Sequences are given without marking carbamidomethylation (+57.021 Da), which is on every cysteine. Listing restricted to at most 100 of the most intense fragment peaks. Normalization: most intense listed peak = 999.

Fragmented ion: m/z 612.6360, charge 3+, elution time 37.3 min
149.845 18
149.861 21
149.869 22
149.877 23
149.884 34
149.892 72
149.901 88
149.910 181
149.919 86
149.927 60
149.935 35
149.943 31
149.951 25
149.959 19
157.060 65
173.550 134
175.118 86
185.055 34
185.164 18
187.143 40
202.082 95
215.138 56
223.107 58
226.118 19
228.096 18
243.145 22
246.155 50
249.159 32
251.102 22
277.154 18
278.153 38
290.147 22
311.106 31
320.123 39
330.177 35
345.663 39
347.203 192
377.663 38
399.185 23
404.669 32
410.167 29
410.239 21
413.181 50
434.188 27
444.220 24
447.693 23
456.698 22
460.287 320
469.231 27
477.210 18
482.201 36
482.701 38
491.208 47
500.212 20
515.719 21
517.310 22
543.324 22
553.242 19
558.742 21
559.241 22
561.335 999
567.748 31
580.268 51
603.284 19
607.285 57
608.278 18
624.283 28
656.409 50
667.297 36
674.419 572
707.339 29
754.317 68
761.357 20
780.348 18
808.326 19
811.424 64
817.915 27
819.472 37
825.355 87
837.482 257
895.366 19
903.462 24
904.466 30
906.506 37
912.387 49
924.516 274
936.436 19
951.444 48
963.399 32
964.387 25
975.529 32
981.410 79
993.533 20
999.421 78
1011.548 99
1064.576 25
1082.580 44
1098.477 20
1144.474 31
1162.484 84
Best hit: SNNKYM[+15.9949]ASSYLTLTAR
Reliability: high
Mods: oxidation on M6; Formula: C78H126N22O27S; Mass error: -1.2 ppm; Share of listed intensity explained: 70%; Bond coverage: 13 of 15; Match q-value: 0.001; Termini: one end was not made by the enzyme; Order not shown by the fragments: S1-N2, N3-K4
Peak annotations: 175.118 is y(1), 246.155 is y(2), 347.203 is y(3), 460.287 is y(4), 561.335 is y(5), 674.419 is y(6), 837.482 is y(7), 924.516 is y(8), 1011.548 is y(9), 1082.580 is y(10), 817.915 is y(14)^2, 202.082 is b(2), 444.220 is b(4), 607.285 is b(5), 754.317 is b(6), 377.663 is b(6)^2, 825.355 is b(7), 413.181 is b(7)^2, 912.387 is b(8), 456.698 is b(8)^2, 999.421 is b(9), 500.212 is b(9)^2, 1162.484 is b(10), 330.177 is y(3)-NH3, 543.324 is y(5)-H2O, 656.409 is y(6)-H2O, 819.472 is y(7)-H2O, 410.239 is y(7)-H2O^2, 906.506 is y(8)-H2O, 993.533 is y(9)-H2O, 1064.576 is y(10)-H2O, 185.055 is b(2)-NH3, 761.357 is b(7)-CH4SO, 808.326 is b(7)-NH3, 404.669 is b(7)-NH3^2, 895.366 is b(8)-NH3, 447.693 is b(8)-H2O^2, 981.410 is b(9)-H2O, 491.208 is b(9)-H2O^2, 1098.477 is b(10)-CH4SO, 1144.474 is b(10)-H2O, 187.143 is internal LT-CO, 215.138 is internal LT, 223.107 is internal SY-CO, 243.145 is internal NK, 249.159 is internal YL-CO, 251.102 is internal SY, 277.154 is internal YL, 311.106 is internal YM[+15.9949], 553.242 is internal NKYM[+15.9949]

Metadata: The sample was prepared from Mus musculus. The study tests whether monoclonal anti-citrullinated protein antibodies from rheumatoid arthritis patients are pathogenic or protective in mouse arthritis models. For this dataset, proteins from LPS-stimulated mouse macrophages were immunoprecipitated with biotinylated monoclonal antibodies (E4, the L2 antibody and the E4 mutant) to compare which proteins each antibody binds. Protease: trypsin. The instrument was Orbitrap Fusion Lumos, and the fragmentation method was HCD.